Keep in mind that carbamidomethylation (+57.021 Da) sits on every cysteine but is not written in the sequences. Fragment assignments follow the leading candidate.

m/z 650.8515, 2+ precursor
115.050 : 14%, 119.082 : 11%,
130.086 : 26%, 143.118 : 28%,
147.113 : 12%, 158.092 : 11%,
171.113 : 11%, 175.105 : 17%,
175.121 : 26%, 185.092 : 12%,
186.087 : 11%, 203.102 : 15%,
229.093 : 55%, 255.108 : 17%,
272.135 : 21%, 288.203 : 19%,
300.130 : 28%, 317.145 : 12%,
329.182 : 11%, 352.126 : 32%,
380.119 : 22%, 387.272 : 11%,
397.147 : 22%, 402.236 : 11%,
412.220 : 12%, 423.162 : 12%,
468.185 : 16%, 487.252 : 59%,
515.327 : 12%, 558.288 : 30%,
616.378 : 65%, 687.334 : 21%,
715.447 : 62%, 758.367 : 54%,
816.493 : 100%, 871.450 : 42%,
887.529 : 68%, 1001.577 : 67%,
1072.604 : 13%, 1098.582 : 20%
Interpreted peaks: {"y1+": 175.121, "y2+": 288.203, "y3+": 387.272, "y4+": 515.327, "y5+": 616.378, "y6+": 715.447, "y7+": 816.493, "y8+": 887.529, "y9+": 1001.577, "y10+": 1072.604, "b2+": 115.050, "b3+": 229.093, "b4+": 300.130, "y1-NH3+": 158.092, "b5-NH3+": 397.147, "b6-NH3+": 468.185, "a4+": 272.135, "NA internal": 186.087, "VTQ internal": 329.182}
Leading candidate: GGNANATVTQVLR
Est. probability: 99%
Mods: none
Share of listed intensity explained: 57%
Bonds covered: 11 of 12
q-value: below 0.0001
Organism: Mus musculus
Order not fixed by the main ion series: none

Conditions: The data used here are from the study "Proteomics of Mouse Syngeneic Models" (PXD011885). The origin of the sample is Mus musculus. The sample: strain: 4T1; tumor type: breast cancer; extract: membrane-enriched fraction. The proteins underwent trypsin digestion. Fragmentation was carried out by HCD, with Q Exactive as the instrument.